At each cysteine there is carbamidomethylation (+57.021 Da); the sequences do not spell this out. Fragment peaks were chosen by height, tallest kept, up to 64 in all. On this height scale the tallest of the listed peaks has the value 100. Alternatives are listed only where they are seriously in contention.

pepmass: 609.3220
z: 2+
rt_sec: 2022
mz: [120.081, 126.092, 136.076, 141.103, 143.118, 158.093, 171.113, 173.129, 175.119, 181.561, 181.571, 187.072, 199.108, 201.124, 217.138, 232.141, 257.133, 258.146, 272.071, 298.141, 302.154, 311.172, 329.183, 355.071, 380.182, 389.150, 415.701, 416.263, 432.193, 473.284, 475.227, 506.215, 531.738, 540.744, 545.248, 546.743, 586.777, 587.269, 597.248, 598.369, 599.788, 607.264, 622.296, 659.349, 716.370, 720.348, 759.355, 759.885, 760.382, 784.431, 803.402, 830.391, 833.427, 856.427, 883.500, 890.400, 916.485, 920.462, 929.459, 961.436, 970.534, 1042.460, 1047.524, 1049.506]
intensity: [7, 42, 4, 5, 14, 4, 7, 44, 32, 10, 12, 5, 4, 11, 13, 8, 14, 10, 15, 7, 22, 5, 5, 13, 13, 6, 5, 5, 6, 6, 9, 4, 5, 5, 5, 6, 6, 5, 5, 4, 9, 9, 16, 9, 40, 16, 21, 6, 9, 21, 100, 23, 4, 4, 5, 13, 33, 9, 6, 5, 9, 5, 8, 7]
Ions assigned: 175.119: y1+, 473.284: y3+, 659.349: y5+, 716.370: y6+, 803.402: y7+, 916.485: y8+, 1047.524: y9+, 171.113: b2+, 302.154: b3+, 158.093: y1-NH3+, 143.118: a2+, 258.146: int ISG, 126.092: immonium K(ac)-NH3
Suggested sequence: GLMISGGEK[Acetyl]QR
Estimated confidence: 99%
Modifications: acetylation on K9 | Monoisotopic mass: 1216.6234 Da | Precursor error: +5.0 ppm | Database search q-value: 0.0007 | Species: Saccharomyces cerevisiae | Observed mass: 1216.629 Da | Stretches of unproven order: G1-L2, G7-E8, K9-Q10

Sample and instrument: The sample was obtained from Saccharomyces cerevisiae. Sample details: material: cells; medium: medium lacking leucine and uracil. Proteins were subjected to digestion with trypsin. Acquisition details: instrument Orbitrap Eclipse, fragmentation HCD.